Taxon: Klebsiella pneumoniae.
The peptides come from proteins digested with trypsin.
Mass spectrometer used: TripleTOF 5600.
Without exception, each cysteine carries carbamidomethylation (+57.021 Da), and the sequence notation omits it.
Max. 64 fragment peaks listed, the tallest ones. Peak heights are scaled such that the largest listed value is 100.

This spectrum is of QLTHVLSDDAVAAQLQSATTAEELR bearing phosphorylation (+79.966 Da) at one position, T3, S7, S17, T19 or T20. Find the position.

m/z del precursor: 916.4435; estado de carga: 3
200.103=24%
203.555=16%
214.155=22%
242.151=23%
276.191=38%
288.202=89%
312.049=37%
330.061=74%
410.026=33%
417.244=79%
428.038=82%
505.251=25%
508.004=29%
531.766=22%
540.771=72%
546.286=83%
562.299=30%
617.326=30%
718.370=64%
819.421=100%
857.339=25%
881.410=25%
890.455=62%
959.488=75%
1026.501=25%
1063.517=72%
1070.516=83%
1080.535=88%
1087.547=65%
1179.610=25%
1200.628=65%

The evidence from y7 at 819.421 and y8 at 890.455 fits S17 and not T19. It is S17, and not T20, that fits y6 at 718.370, y7 at 819.421 and y8 at 890.455. What is seen for b10++ at 540.771, b10 at 1080.535 and b11 at 1179.610 fits S17 and does not fit S7. The modification is located at S17, i.e. QLTHVLSDDAVAAQLQS[+79.9663]ATTAEELR.

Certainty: 99%
Peak labels:
288.202,y2
417.244,y3
546.286,y4
617.326,y5
718.370,y6
819.421,y7
890.455,y8
242.151,b2
505.251,b9++
1080.535,b10
540.771,b10++
1179.610,b11
959.488,y9-H3PO4
1087.547,y10-H3PO4
1200.628,y11-H3PO4
562.299,b5-NH3
1063.517,b10-NH3
531.766,b10-H2O++
214.155,a2
200.103,internal AQ